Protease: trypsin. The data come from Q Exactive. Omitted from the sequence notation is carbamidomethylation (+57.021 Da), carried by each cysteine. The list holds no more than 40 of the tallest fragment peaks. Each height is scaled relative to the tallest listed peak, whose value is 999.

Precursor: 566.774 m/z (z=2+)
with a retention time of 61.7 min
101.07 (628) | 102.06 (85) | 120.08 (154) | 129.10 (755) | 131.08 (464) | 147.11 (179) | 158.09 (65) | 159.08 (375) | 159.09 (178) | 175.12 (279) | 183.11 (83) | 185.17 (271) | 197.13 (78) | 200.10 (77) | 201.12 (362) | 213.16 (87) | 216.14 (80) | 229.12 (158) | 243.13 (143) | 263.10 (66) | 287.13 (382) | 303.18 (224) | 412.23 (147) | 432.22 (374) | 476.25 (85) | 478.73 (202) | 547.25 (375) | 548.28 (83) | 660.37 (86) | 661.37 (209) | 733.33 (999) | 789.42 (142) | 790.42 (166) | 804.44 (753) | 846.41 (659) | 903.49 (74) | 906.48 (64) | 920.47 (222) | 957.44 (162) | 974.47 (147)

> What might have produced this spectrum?
  SAQLWDEQR (secure)

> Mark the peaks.
101.07 -> imm Q, 102.06 -> imm E, 131.08 -> a2, 158.09 -> y1-NH3, 159.08 -> b2, 159.09 -> imm W, 175.12 -> y1, 200.10 -> int. AQ, 287.13 -> b3, 303.18 -> y2, 432.22 -> y3, 478.73 -> y7-H2O²⁺, 547.25 -> y4, 733.33 -> y5, 846.41 -> y6, 957.44 -> y7-NH3, 974.47 -> y7

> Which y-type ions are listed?
y1, y2, y3, y4, y5, y6 and y7.

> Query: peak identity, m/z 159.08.
At m/z 159.08: b2, corresponding to the first 2 residues (SA), charge 1+.

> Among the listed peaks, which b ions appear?
b2 and b3.

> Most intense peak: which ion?
You are looking at y5 at m/z 733.33, which corresponds to the last 5 residues (WDEQR), charge 1+.